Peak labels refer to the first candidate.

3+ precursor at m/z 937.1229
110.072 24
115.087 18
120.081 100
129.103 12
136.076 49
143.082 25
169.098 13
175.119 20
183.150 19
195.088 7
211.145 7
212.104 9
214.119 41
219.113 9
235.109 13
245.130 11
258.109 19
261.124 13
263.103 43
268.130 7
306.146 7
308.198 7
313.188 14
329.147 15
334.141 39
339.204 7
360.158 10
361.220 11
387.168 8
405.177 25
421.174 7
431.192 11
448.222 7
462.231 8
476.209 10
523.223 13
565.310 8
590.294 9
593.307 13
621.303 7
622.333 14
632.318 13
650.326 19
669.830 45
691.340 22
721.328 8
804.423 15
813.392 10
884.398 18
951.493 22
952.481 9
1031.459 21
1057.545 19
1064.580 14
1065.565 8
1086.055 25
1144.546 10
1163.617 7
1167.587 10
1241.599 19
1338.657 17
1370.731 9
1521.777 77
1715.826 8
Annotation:
m/z 120.081: immonium F
m/z 1521.777: y13
m/z 136.076: immonium Y
m/z 263.103: internal FD
m/z 334.141: internal AFD
m/z 1086.055: y20²⁺
m/z 143.082: b2
m/z 405.177: b4
m/z 110.072: immonium H
m/z 691.340: y6
m/z 951.493: y8
m/z 175.119: y1
m/z 1057.545: y19²⁺
m/z 115.087: a2
m/z 804.423: y7
m/z 1064.580: y9
m/z 593.307: internal PSTLGH
m/z 235.109: internal AY
m/z 1167.587: y21²⁺
m/z 476.209: b5
m/z 219.113: internal AF
m/z 590.294: y5
m/z 462.231: y4
m/z 387.168: b4-H2O
m/z 195.088: internal GH
m/z 448.222: a5
Top candidate: AAFDAYGPSTLGHPTC[+57.0215]VLFLTQTGER
Match confidence: high
Modified residues: carbamidomethylation on C16; Chemical formula: C125H189N33O39S; Error: -2.6 ppm; Explained intensity: 56%; Bond coverage: 13 of 25; From protein: Glutathione synthetase (NCU06191, U9WGH7); Location: 246-271; Residues whose order the peaks leave open: F3-D4, P8-H13, P14-V17, T23-E25

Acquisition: The sample is from Neurospora crassa. Conditions of this sample: strain: FGSC 2489; genotype: wild type; medium: Vogel's salts, pre-grown on 2% sucrose; treatment: cellobiose; dose: 0.5%; time: 2 minute. The peptides result from digestion with trypsin. The data come from Q Exactive.